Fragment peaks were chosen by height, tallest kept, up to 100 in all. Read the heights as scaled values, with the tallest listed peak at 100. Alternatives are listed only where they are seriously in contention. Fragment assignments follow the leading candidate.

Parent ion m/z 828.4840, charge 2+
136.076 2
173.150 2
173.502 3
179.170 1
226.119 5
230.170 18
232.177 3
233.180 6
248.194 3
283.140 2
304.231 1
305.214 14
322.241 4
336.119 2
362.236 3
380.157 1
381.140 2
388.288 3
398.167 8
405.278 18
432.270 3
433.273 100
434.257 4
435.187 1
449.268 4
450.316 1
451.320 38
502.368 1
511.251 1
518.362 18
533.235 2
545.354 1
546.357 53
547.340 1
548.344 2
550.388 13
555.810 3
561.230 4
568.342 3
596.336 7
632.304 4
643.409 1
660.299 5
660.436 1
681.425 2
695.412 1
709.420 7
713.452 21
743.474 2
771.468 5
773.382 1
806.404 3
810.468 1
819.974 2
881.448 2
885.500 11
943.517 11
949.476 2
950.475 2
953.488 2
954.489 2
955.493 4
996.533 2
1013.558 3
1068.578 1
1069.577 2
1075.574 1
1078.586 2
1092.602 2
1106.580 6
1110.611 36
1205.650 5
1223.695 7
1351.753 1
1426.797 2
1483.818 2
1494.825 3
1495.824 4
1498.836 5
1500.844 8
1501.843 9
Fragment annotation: 451.320: y1 +K[TMTpro], 550.388: y2 +V, 713.452: y3 +Y, 885.500: y5 +GD, 1013.558: y6 +Q, 1110.611: y7 +P, 555.810: y7^2+, 1223.695: y8 +L, 433.273: b1 +[TMTpro]-Q, 546.357: b2 +L, 643.409: b3 +P, 771.468: b4 +Q, 943.517: b6 +GD, 1106.580: b7 +Y, 1205.650: b8 +V, 810.468: y4-H2O, 996.533: y6-NH3, 1092.602: y7-H2O, 405.278: a1, 518.362: a2, 743.474: a4, 1078.586: a7, 819.974: parent-NH3^2+, 226.119: int PQ, 283.140: int PQG, 336.119: int GDY, 398.167: int PQGD, 435.187: int GDYV, 561.230: int PQGDY, 660.299: int PQGDYV, 136.076: Y immonium, 305.214: cleaved tag
Top candidate: [TMTpro]-QLPQGDYVK[TMTpro]
Est. probability: 99%
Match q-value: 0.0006
Neutral mass: 1654.953 Da
Residues whose order the peaks leave open: G5-D6

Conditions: Origin (species): Rattus norvegicus. Cleavage enzyme: trypsin. Fragmentation by HCD; spectra measured on Orbitrap Fusion.